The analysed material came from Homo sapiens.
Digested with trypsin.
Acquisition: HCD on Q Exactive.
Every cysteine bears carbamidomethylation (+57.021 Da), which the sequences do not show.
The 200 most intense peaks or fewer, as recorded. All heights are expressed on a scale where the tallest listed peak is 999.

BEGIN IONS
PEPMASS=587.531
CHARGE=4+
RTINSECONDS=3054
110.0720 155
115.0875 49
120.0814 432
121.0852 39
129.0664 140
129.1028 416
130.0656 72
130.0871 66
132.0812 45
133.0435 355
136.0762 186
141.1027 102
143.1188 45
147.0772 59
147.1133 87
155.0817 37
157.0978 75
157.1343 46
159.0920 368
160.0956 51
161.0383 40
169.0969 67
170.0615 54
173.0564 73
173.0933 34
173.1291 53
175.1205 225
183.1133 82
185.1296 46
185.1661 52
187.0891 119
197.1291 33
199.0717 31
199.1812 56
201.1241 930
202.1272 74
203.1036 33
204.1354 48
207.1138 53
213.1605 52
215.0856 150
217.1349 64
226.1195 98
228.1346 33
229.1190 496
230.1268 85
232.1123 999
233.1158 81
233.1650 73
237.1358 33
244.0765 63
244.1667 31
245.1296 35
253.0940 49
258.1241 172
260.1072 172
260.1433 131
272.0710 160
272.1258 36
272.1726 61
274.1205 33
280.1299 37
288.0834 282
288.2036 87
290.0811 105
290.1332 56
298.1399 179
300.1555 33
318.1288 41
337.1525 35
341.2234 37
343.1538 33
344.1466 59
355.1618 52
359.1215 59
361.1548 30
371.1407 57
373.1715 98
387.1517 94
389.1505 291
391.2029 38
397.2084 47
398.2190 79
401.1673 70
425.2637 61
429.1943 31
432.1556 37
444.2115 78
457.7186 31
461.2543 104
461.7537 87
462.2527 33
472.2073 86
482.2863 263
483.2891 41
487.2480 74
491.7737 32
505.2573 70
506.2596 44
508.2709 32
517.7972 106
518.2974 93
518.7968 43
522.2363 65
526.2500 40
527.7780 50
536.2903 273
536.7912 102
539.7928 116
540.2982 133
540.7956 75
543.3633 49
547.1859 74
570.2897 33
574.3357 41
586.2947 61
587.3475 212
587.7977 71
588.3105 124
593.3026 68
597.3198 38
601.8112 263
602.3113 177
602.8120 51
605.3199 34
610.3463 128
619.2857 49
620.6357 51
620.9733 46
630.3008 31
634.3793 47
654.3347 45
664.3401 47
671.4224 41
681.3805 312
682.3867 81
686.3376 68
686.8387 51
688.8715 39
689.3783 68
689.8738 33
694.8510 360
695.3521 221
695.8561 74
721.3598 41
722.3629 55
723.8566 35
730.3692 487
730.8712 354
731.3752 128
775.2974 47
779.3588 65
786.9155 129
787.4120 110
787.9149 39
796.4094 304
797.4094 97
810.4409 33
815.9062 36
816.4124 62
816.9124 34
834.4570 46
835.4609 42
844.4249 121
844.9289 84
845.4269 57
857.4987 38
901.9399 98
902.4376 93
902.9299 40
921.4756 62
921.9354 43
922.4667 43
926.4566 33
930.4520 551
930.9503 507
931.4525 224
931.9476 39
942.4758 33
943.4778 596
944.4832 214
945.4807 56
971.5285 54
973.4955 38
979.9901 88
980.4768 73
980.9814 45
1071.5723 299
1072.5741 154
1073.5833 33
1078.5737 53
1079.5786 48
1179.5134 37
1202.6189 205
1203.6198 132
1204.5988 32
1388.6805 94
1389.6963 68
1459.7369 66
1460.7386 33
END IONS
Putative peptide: VECVGDDIAWMKFDAQGHLR
Estimated probability: 99%
Other contenders: none
Modified residues: only the fixed ones | Share of listed intensity explained: 69% | Backbone bonds with an ion: 18 of 19 | From protein: Phosphoenolpyruvate carboxykinase, cytosolic [GTP] (PCK1, P35558) | Measured neutral mass: 2346.095 Da | Residues the ladder does not order: V1-E2
Ion assignments:
- y1, 175.1205
- y2, 288.2036
- y3, 425.2637
- y4, 482.2863
- y5, 610.3463
- y6, 681.3805
- y7, 796.4094
- y8, 943.4778
- y9, 1071.5723
- y9++, 536.2903
- y10, 1202.6189
- y10++, 601.8112
- y11++, 694.8510
- y12, 1459.7369
- y12++, 730.3692
- y12+++, 487.2480
- y13++, 786.9155
- y14++, 844.4249
- y15++, 901.9399
- y16++, 930.4520
- y16+++, 620.6357
- y17++, 979.9901
- b2, 229.1190
- b3, 389.1505
- b7, 775.2974
- y8-NH3, 926.4566
- y9-NH3++, 527.7780
- y10-NH3++, 593.3026
- y11-NH3++, 686.3376
- y12-H2O++, 721.3598
- y16-NH3++, 921.9354
- b3-H2O, 371.1407
- a2, 201.1241
- a3, 361.1548
- internal VG-CO, 129.1028
- internal VG, 157.0978
- internal IA-CO, 157.1343
- internal GD, 173.0564
- internal IA, 185.1296
- internal CV-CO, 232.1123
- internal AW, 258.1241
- internal CV, 260.1072
- internal MK, 260.1433
- internal EC-H2O, 272.0710
- internal VGD, 272.1258
- internal GDD, 288.0834
- internal EC, 290.0811
- internal WM-CO, 290.1332
- internal DIA, 300.1555
- internal WM, 318.1288
- internal DDI, 344.1466
- internal VGDD, 387.1517
- internal GDDI, 401.1673
- internal CVGD, 432.1556
- internal MKFD, 522.2363
- imm H, 110.0720
- imm F, 120.0814
- imm C(cam), 133.0435
- imm W, 159.0920
- imm F 13C, 121.0852
- imm W 13C, 160.0956
- a2 13C, 202.1272
- internal CV-CO 13C, 233.1158
- y4 13C, 483.2891
- y9++ 13C, 536.7912
- y10++ 13C, 602.3113
- y10++ 13C2, 602.8120
- y16+++ 13C, 620.9733
- y6 13C, 682.3867
- y11-NH3++ 13C, 686.8387
- y11++ 13C, 695.3521
- y11++ 13C2, 695.8561
- y12++ 13C, 730.8712
- y12++ 13C2, 731.3752
- y13++ 13C, 787.4120
- y13++ 13C2, 787.9149
- y7 13C, 797.4094
- y14++ 13C, 844.9289
- y14++ 13C2, 845.4269
- y15++ 13C, 902.4376
- y16++ 13C, 930.9503
- y16++ 13C2, 931.4525
- y16++ 13C3, 931.9476
- y8 13C, 944.4832
- y8 13C2, 945.4807
- y9 13C, 1072.5741
- y9 13C2, 1073.5833
- y10 13C, 1203.6198
- y12 13C, 1460.7386